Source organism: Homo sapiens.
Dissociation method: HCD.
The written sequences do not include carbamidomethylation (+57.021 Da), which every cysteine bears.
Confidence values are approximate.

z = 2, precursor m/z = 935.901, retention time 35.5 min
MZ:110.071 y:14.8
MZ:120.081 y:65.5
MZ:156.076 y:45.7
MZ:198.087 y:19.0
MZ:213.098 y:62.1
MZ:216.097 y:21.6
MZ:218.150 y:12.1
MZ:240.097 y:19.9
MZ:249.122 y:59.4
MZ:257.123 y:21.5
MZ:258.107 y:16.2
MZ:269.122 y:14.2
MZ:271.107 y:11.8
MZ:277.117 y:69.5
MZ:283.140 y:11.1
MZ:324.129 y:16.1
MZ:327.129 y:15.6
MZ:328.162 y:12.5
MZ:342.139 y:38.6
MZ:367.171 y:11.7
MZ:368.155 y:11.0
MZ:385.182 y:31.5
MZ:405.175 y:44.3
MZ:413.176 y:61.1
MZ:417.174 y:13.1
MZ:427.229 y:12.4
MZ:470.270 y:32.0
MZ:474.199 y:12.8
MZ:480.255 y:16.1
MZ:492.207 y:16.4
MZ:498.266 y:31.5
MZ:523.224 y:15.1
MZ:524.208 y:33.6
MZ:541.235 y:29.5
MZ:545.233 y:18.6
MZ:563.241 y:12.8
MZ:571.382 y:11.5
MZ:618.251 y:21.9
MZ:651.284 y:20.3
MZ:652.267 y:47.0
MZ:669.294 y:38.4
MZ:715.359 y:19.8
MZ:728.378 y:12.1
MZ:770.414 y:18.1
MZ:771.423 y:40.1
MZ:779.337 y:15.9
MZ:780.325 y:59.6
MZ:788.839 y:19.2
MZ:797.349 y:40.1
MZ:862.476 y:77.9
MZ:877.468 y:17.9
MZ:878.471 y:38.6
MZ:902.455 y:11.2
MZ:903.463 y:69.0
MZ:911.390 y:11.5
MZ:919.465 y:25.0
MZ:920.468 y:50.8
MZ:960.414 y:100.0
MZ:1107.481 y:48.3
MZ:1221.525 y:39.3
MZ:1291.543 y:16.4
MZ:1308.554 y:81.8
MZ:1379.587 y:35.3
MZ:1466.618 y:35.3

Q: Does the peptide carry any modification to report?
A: Modifications to report: none.

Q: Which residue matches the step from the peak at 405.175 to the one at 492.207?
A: A residue mass of 87.032, that of serine (S), matches the observed gap of 87.032.

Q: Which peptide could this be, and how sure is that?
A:
- FEQSASNFYQQQAEGH (almost certain, 99%)

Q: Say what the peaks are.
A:
m/z 110.07: imm H
m/z 120.08: imm F
m/z 156.08: y1
m/z 198.09: int(QS-H2O)
m/z 213.10: y2
m/z 216.10: int(QS)
m/z 240.10: int(EQ-H2O)
m/z 249.12: a2
m/z 257.12: int(QQ)
m/z 258.11: int(EQ)
m/z 277.12: b2
m/z 324.13: y3-H2O
m/z 328.16: int(QQA)
m/z 342.14: y3
m/z 385.18: int(QQQ)
m/z 405.18: b3
m/z 413.18: y4
m/z 474.20: b4-H2O
m/z 492.21: b4
m/z 523.22: y5-H2O
m/z 524.21: y5-NH3
m/z 541.24: y5
m/z 545.23: b5-H2O
m/z 563.24: b5
m/z 651.28: y6-H2O
m/z 652.27: y6-NH3
m/z 669.29: y6
m/z 779.34: y7-H2O
m/z 780.33: y7-NH3
m/z 788.84: y14-H2O²⁺
m/z 797.35: y7
m/z 911.39: b8
m/z 960.41: y8
m/z 1107.48: y9
m/z 1221.53: y10
m/z 1308.55: y11
m/z 1379.59: y12
m/z 1466.62: y13

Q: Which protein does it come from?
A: Bridging integrator 2 (BIN2, Q9UBW5), residues 43 to 58.

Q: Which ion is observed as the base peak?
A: m/z 960.414 represents y8, namely the last 8 residues (YQQQAEGH), charge 1+.

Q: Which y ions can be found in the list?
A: y1, y2, y3, y4, y5, y6, y7, y8, y9, y10, y11, y12 and y13.